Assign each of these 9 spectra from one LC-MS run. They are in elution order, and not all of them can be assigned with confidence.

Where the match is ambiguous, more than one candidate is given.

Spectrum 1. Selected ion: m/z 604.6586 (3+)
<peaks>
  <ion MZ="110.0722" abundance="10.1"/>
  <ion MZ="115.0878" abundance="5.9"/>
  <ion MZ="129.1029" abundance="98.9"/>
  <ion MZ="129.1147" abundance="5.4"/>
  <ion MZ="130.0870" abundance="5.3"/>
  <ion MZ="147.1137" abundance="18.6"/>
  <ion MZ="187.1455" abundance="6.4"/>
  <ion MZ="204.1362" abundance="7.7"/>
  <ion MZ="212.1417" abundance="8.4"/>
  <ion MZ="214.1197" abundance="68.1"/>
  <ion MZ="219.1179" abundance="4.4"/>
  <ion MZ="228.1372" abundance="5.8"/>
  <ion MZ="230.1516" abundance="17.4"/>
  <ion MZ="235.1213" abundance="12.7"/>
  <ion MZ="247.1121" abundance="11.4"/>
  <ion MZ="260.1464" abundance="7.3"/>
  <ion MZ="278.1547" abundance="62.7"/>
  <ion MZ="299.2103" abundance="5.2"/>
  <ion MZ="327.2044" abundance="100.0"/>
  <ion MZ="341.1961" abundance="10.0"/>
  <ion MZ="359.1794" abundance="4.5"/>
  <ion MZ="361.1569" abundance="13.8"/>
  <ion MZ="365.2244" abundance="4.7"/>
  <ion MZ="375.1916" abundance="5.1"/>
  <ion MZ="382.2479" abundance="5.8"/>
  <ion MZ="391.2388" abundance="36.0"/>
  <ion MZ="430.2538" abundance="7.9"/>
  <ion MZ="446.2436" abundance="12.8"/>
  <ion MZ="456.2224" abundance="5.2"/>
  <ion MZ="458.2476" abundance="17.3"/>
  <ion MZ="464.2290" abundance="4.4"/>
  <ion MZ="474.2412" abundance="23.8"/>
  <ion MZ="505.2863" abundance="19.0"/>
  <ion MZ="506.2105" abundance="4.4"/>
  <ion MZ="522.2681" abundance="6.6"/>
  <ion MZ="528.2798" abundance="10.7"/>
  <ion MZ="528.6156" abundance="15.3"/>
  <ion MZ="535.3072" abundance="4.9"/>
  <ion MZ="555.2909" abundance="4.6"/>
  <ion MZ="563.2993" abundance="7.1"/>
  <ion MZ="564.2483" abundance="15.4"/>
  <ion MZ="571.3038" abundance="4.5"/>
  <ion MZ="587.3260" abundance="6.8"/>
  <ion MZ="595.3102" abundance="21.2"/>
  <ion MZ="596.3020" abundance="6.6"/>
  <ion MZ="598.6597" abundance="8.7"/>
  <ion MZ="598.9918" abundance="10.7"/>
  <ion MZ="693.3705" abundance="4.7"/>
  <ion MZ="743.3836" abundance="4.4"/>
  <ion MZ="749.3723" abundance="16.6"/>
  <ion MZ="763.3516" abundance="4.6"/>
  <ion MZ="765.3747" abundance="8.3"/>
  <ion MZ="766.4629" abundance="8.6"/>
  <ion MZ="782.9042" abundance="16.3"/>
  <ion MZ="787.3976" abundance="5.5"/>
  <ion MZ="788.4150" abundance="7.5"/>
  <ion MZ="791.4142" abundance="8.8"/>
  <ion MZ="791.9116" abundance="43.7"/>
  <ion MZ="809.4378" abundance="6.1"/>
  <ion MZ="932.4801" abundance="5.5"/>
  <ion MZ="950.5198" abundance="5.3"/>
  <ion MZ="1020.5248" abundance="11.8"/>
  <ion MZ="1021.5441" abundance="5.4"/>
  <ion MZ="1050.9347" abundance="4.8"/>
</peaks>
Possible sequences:
1. TKPH(ox)VNVGTIGHVDHGK: 70%
Annotated peaks: 327.2044 (b3), 129.1029 (y1-H2O), 791.9116 (y15++), 147.1137 (y1), 230.1516 (b2), 749.3723 (y7), 782.9042 (y15-H2O++), 528.6156 (y15+++ isotope), 1020.5248 (y10), 598.9918 (precursor-H2O+++ isotope), 528.2798 (y15+++), 110.0722 (imm H), 341.1961 (y3), 598.6597 (precursor-H2O+++), 212.1417 (b2-H2O), 204.1362 (y2), 563.2993 (int. PH(ox)VNV), 130.0870 (y1-NH3), 950.5198 (b9), 299.2103 (a3), 456.2224 (y4), 375.1916 (y7++), 693.3705 (b6), 555.2909 (y5), 464.2290 (int. PH(ox)VN), 743.3836 (y14++)

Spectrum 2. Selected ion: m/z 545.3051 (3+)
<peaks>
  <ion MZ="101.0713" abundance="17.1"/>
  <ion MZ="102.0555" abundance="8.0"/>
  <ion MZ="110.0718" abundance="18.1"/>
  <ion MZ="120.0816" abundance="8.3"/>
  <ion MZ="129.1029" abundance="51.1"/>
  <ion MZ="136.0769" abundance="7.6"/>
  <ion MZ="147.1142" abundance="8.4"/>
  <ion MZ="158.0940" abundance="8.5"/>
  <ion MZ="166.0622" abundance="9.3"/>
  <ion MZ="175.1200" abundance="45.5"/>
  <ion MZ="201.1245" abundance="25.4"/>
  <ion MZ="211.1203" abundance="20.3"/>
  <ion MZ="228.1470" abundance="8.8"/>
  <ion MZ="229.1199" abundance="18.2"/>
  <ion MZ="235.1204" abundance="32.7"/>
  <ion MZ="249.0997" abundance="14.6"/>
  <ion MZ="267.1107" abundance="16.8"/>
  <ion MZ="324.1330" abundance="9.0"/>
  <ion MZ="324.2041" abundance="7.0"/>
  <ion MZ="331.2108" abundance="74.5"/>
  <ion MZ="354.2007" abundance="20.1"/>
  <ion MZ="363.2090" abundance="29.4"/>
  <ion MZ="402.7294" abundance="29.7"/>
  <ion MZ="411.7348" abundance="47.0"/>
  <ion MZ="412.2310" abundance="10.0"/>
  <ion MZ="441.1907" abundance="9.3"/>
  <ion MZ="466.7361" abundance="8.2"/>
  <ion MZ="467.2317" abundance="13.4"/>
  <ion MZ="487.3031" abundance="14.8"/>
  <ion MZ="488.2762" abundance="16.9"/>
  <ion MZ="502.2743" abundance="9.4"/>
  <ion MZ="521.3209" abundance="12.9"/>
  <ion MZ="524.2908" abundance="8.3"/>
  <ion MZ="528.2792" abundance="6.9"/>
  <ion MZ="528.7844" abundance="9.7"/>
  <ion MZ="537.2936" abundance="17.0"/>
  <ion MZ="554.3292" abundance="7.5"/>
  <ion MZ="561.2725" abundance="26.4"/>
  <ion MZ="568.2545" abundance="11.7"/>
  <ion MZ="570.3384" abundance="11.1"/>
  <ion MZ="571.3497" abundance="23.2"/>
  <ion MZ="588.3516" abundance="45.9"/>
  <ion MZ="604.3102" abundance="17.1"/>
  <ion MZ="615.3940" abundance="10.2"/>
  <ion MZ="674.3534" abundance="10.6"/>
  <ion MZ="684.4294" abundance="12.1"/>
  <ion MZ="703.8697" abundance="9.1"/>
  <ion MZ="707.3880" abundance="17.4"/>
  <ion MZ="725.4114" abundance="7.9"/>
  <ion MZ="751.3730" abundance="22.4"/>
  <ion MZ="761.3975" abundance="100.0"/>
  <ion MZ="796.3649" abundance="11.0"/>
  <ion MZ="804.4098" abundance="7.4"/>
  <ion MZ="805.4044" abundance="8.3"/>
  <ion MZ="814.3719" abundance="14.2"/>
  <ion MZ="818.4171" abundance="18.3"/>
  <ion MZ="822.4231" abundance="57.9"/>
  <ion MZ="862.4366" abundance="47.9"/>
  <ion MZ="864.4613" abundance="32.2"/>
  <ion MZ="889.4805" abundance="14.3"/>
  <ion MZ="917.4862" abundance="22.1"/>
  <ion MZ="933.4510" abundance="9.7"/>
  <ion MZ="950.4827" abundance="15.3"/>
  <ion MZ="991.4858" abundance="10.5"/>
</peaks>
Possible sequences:
1. KVLTEIQN(deam)GEFAKR: 99%
Bond coverage: 7 of 13
Taxon: Acididesulfobacillus acetoxydans
Stretches of unproven order: K1-V2, L3-E5, G9-E10, F11-K13
Annotated peaks: 822.4231 (y7), 175.1200 (y1), 571.3497 (b5), 354.2007 (y6++), 707.3880 (y6), 101.0713 (imm Q), 950.4827 (y8), 467.2317 (y8-NH3++), 521.3209 (y4), 684.4294 (b6), 933.4510 (y8-NH3), 703.8697 (y12++), 158.0940 (y1-NH3), 805.4044 (y7-NH3), 120.0816 (imm F), 466.7361 (y8-H2O++), 102.0555 (imm E), 554.3292 (b5-NH3), 804.4098 (y7-H2O)

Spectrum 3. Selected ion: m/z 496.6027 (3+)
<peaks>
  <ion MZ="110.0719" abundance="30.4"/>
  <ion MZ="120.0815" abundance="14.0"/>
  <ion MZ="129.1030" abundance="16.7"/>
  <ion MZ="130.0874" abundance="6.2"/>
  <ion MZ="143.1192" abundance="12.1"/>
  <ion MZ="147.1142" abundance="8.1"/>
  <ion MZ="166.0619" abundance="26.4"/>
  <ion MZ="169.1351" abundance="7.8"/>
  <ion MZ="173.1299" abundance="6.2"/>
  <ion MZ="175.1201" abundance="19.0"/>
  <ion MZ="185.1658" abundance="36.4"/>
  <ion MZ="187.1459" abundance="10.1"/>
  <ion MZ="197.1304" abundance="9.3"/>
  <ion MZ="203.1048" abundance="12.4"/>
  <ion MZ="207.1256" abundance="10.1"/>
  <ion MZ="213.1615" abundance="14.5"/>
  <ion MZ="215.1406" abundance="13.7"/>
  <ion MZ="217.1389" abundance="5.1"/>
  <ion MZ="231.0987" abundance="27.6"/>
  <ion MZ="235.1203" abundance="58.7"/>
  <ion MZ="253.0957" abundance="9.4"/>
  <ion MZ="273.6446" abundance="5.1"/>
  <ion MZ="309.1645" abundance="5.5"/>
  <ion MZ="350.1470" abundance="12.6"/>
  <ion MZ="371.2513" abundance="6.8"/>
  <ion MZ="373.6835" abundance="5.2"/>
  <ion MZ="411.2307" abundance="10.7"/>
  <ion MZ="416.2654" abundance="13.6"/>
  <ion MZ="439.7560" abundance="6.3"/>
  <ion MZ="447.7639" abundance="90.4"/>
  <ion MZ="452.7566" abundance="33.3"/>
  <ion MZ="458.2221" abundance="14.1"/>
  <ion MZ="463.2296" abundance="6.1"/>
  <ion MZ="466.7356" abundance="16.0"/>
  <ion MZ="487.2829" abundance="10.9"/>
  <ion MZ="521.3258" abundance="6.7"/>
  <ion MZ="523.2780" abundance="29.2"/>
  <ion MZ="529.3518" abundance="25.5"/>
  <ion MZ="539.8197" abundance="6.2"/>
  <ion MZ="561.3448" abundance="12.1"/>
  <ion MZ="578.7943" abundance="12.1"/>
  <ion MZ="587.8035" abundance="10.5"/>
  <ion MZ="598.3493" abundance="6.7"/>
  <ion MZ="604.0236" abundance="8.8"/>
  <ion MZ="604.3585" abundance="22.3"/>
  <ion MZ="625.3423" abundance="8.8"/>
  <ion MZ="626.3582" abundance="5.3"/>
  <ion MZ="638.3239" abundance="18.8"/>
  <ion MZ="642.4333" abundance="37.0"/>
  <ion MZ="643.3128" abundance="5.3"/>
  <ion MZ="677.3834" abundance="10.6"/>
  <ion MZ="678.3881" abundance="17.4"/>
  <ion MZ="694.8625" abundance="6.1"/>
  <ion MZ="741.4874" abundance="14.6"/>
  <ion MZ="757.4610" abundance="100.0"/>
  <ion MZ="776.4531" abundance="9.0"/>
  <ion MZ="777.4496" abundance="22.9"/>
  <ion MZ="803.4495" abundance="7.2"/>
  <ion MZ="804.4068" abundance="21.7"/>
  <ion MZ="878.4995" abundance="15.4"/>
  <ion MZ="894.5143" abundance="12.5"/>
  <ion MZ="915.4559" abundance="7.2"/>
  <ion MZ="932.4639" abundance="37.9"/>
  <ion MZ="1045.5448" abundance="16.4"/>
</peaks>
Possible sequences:
1. VLTEIQN(-nh3)GEFAKR: 65%
2. VLTEIQ(-nh3)NGEFAKR: 5%
The fragments leave the site open.
Annotated peaks (best match): 932.4639 (y8), 185.1658 (a2), 523.2780 (y9++), 804.4068 (y7), 175.1201 (y1), 638.3239 (y11++), 1045.5448 (y9), 466.7356 (y8++), 213.1615 (b2), 458.2221 (y8-NH3++), 120.0815 (imm F), 578.7943 (y10-H2O++), 587.8035 (y10++), 521.3258 (y4), 694.8625 (y12++)

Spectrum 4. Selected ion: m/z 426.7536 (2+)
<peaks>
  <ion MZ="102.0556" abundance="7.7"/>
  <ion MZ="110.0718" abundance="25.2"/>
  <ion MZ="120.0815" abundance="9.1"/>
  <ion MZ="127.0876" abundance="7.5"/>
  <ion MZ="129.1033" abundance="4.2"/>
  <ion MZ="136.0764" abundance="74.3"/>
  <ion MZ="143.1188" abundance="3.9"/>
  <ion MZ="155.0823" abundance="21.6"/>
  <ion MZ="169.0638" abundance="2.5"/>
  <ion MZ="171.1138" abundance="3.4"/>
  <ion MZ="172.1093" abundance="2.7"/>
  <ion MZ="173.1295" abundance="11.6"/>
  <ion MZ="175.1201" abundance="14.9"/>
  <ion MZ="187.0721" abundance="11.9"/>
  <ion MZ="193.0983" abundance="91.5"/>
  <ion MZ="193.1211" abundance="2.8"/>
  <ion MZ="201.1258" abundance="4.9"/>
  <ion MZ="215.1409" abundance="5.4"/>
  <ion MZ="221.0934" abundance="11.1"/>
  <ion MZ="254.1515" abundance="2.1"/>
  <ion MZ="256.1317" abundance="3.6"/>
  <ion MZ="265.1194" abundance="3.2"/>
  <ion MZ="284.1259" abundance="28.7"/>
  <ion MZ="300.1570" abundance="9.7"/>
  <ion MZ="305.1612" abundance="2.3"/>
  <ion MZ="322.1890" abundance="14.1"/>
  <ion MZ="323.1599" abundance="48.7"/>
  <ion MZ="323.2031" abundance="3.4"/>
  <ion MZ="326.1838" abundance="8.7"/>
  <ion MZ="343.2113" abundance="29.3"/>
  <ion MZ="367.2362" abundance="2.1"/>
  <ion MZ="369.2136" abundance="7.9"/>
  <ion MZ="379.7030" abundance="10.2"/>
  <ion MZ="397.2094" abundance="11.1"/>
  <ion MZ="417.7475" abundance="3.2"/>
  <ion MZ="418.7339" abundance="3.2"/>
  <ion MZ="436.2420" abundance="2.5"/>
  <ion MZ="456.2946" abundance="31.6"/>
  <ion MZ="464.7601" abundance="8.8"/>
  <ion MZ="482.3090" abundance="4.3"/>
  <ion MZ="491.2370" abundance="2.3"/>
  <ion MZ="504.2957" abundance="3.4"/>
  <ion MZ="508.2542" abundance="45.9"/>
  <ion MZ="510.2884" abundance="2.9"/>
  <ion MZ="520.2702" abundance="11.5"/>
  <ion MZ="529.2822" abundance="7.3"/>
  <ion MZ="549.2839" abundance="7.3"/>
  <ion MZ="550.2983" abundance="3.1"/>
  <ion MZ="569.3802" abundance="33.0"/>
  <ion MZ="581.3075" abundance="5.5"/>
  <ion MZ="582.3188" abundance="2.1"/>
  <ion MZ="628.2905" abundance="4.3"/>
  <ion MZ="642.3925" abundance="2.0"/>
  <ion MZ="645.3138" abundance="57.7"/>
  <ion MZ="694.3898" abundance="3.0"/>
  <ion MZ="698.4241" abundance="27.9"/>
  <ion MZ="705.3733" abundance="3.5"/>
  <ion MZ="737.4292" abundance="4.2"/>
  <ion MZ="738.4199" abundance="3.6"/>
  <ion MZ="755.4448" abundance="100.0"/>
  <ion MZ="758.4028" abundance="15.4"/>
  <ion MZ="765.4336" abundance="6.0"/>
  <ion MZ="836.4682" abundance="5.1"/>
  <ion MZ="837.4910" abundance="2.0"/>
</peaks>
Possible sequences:
1. PGEILPAR: 99%
Bond coverage: 6 of 7
Taxon: Acididesulfobacillus acetoxydans
Stretches of unproven order: P6-A7
Annotated peaks: 755.4448 (y7), 569.3802 (y5), 456.2946 (y4), 343.2113 (y3), 284.1259 (b3), 698.4241 (y6), 155.0823 (b2), 175.1201 (y1), 397.2094 (b4), 300.1570 (int. GEI), 326.1838 (y3-NH3), 369.2136 (a4), 102.0556 (imm E), 127.0876 (a2), 737.4292 (y7-H2O), 256.1317 (a3), 738.4199 (y7-NH3), 417.7475 (precursor-H2O++)

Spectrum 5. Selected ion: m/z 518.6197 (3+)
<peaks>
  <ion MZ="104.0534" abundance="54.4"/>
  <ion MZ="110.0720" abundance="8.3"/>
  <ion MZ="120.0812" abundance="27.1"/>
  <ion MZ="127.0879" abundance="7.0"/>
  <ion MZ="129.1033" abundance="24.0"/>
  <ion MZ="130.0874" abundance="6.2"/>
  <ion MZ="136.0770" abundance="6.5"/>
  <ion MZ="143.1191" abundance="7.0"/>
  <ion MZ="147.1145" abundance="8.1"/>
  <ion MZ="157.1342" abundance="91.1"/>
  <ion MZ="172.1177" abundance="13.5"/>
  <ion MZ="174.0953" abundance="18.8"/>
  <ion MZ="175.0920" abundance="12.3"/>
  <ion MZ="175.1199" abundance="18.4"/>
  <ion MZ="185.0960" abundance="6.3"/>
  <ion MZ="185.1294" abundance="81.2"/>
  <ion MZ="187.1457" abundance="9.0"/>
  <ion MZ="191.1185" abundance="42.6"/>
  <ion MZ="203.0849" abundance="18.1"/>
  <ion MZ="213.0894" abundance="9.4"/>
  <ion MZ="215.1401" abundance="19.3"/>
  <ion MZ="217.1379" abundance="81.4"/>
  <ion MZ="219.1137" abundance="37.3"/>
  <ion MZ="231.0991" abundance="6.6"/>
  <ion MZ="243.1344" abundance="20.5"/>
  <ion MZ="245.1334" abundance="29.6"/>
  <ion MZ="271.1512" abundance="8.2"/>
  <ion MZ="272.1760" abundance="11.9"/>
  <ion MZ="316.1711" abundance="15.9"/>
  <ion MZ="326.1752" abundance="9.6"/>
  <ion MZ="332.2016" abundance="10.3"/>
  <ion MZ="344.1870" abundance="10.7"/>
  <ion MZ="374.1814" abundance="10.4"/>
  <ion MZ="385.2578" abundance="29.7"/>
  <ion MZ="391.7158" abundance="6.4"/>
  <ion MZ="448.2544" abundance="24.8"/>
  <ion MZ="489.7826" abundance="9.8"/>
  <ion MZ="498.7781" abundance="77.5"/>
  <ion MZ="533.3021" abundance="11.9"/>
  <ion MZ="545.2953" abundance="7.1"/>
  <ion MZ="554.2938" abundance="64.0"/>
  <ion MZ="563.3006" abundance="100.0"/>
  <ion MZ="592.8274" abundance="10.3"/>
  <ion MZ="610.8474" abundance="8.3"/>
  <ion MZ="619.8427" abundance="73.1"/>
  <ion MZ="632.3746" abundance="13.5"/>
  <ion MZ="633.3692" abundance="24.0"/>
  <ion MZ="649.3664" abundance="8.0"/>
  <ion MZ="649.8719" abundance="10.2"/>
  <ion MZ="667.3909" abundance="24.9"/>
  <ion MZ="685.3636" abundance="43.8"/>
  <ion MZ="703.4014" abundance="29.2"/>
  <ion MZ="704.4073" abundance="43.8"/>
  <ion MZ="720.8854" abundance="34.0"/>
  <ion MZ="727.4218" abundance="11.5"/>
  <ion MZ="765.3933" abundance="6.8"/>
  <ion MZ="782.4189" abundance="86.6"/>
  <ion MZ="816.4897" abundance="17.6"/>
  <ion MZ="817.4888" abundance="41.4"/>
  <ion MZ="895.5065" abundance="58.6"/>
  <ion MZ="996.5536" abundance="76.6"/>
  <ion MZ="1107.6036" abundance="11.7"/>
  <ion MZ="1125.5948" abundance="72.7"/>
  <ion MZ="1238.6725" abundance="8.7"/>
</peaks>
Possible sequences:
1. LAMIETLDN(-nh3)GKPIR: 75%
Annotated peaks: 563.3006 (y10++), 157.1342 (a2), 782.4189 (y7), 217.1379 (int. MI-CO), 185.1294 (b2), 498.7781 (y9++), 996.5536 (y9), 619.8427 (y11++), 1125.5948 (y10), 554.2938 (y10-H2O++), 895.5065 (y8), 104.0534 (imm M), 685.3636 (y12++), 720.8854 (y13++), 385.2578 (y3), 245.1334 (int. MI), 667.3909 (y6), 448.2544 (y8++), 243.1344 (int. IE), 215.1401 (int. TL), 175.1199 (y1), 203.0849 (int. AM), 316.1711 (b3), 175.0920 (int. AM-CO), 213.0894 (int. ET-H2O), 187.1457 (int. TL-CO), 1238.6725 (y11), 765.3933 (y7-NH3), 231.0991 (int. ET), 391.7158 (y7++)

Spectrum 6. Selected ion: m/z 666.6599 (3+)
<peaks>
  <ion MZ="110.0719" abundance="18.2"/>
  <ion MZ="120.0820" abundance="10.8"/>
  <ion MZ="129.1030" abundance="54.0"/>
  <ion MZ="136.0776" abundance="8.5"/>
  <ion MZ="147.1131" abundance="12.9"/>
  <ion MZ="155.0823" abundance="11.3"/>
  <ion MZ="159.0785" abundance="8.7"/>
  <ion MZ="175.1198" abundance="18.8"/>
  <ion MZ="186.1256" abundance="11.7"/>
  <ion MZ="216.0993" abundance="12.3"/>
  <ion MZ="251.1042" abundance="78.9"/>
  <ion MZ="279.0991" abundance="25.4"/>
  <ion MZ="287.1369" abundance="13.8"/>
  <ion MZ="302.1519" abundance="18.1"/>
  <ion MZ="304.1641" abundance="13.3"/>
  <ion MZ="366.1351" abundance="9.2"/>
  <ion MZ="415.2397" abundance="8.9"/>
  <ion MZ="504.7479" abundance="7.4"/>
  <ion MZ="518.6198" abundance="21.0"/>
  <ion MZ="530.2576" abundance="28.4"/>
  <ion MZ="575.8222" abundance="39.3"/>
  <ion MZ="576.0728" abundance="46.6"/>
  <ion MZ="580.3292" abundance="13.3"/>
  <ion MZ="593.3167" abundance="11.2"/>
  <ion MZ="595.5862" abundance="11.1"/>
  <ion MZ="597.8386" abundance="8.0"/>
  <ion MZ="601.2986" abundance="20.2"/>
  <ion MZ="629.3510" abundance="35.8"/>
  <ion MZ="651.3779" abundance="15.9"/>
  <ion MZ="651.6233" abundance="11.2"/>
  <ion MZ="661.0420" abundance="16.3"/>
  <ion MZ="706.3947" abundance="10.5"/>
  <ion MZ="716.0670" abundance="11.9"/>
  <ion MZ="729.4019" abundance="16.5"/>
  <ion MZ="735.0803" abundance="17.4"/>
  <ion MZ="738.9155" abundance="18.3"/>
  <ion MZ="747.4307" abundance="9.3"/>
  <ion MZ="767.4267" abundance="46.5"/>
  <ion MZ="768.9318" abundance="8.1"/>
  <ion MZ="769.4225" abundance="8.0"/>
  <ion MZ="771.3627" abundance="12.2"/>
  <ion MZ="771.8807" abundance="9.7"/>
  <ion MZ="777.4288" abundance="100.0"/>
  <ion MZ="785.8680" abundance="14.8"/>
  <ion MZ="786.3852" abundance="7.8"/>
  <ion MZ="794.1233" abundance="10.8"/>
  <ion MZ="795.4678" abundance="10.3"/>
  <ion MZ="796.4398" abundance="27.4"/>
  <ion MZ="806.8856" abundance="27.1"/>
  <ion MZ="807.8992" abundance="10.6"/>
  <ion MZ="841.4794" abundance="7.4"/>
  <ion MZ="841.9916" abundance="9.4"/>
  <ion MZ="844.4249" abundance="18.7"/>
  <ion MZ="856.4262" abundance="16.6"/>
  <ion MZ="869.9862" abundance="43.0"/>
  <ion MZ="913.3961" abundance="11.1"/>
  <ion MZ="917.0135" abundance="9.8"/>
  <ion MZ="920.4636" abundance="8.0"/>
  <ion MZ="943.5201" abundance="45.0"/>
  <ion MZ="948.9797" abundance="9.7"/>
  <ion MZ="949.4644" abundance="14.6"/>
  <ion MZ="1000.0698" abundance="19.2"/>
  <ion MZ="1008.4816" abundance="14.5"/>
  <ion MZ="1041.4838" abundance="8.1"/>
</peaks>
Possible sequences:
1. TGGAVATAFDQIDKAPEER + a sodium ion in place of a proton (+21.982 Da) (site open): 90%
Taxon: Acididesulfobacillus acetoxydans
Annotated peaks: 530.2576 (y4), 806.8856 (y14++), 601.2986 (y5), 175.1198 (y1), 844.4249 (y7), 856.4262 (y15++), 729.4019 (y6), 287.1369 (b4), 304.1641 (y2), 216.0993 (b3), 771.3627 (y13++), 913.3961 (b10), 120.0820 (imm F), 948.9797 (y18++), 159.0785 (b2), 1041.4838 (b11), 920.4636 (y17++)

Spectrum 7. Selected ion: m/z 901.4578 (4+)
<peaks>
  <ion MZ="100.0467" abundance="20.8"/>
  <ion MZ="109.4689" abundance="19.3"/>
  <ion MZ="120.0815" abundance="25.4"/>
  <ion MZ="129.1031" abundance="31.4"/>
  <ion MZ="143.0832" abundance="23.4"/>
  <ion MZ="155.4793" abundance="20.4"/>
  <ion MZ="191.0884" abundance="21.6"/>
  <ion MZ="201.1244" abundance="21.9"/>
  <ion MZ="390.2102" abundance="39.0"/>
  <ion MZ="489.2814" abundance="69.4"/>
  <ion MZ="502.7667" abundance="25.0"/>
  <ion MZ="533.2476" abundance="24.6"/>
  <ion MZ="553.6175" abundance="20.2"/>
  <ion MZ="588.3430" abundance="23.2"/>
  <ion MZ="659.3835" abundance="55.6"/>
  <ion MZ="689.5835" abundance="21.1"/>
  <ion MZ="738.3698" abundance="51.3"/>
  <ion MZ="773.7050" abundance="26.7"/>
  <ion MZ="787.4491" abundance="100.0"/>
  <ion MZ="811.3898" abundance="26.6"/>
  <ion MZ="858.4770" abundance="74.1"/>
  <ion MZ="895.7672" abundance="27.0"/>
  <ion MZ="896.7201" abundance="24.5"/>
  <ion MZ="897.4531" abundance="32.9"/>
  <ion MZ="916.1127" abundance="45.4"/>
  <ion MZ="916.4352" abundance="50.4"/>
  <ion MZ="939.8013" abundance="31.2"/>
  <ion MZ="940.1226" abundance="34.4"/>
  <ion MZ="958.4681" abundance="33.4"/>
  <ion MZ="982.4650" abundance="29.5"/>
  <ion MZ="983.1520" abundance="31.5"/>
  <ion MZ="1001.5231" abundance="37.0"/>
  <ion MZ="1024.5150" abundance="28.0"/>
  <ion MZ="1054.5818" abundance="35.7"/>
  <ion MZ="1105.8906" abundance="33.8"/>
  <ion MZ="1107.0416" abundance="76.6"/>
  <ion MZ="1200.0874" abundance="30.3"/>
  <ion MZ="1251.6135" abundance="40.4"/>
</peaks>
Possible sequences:
1. SMAKDPIIFAMANPNPEILPELANEAGAAVVGTGR and a potassium ion in place of a proton (+37.956 Da), position not fixed by the fragments: 40%
Annotated peaks: 787.4491 (y9), 1107.0416 (y22++), 858.4770 (y10), 489.2814 (y5), 659.3835 (y7), 1251.6135 (b23++), 390.2102 (y4), 1001.5231 (y20++), 120.0815 (imm F), 533.2476 (b5), 143.0832 (int. AA), 588.3430 (y6), 191.0884 (a2)

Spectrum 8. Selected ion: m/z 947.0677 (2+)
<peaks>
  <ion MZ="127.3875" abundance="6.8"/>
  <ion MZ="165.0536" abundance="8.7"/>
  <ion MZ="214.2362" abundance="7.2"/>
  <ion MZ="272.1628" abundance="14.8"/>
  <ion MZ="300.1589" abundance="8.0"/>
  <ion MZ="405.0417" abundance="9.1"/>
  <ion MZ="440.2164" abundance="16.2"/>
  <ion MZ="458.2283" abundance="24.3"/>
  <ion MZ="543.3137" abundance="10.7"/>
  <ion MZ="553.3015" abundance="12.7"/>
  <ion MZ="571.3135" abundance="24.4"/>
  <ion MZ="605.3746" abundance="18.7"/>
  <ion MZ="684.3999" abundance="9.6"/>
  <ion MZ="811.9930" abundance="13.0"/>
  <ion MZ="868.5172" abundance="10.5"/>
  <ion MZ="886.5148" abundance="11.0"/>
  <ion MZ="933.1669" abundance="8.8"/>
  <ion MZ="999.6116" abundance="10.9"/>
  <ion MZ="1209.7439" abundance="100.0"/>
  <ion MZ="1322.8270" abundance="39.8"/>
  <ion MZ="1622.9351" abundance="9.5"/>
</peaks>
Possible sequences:
1. SAIADILPILEKVVQAGR: 90%
Bond coverage: 6 of 17
Taxon: Acididesulfobacillus acetoxydans
Stretches of unproven order: S1-I3, A4-D5, P8-I9, E11-R18
Annotated peaks: 1209.7439 (y11), 1322.8270 (y12), 571.3135 (b6), 458.2283 (b5), 605.3746 (y11++), 440.2164 (b5-H2O), 272.1628 (b3), 553.3015 (b6-H2O), 886.5148 (y8), 999.6116 (y9), 684.3999 (b7), 300.1589 (int. IAD)

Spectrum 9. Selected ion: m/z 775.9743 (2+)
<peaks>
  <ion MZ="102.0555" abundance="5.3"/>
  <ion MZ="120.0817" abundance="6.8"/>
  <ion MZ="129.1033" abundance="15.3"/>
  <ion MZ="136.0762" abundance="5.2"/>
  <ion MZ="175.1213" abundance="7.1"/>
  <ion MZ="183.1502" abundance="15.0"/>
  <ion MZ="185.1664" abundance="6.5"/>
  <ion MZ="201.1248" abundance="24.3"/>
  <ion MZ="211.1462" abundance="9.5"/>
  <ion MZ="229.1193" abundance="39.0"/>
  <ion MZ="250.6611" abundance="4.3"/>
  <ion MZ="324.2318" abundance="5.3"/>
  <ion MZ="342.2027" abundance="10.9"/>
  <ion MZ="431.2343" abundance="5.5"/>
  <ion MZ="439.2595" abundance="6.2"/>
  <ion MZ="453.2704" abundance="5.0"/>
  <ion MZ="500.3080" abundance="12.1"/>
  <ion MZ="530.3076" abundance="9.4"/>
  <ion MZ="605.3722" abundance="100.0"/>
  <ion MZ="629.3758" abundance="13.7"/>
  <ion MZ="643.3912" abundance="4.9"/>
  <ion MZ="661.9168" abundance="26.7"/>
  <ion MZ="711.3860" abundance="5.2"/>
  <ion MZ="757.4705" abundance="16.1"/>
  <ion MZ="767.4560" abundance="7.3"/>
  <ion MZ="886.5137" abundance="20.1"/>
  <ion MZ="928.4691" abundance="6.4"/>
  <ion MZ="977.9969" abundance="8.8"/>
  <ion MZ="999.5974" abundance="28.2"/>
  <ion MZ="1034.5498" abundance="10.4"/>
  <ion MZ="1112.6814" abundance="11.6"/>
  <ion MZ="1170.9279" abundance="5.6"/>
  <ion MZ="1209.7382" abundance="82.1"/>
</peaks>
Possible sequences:
1. DILPILEKVVQAGR: 99%
Bond coverage: 10 of 13
Taxon: Acididesulfobacillus acetoxydans
Stretches of unproven order: D1-I2, Q11-G13
Annotated peaks: 605.3722 (y11++), 1209.7382 (y11), 229.1193 (b2), 999.5974 (y9), 661.9168 (y12++), 201.1248 (a2), 886.5137 (y8), 757.4705 (y7), 183.1502 (int. LP-CO), 629.3758 (y6), 500.3080 (y9++), 1112.6814 (y10), 342.2027 (b3), 211.1462 (int. LP), 530.3076 (y5), 767.4560 (precursor-NH3++), 175.1213 (y1), 439.2595 (b4), 431.2343 (y4), 324.2318 (int. ILP), 102.0555 (imm E), 453.2704 (b8-NH3++)

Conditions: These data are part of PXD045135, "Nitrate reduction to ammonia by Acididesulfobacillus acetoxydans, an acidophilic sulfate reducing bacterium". Sample: Acididesulfobacillus acetoxydans. Protein cleavage by trypsin. For these measurements the instrument was Orbitrap Exploris 480 and fragmentation was done by HCD.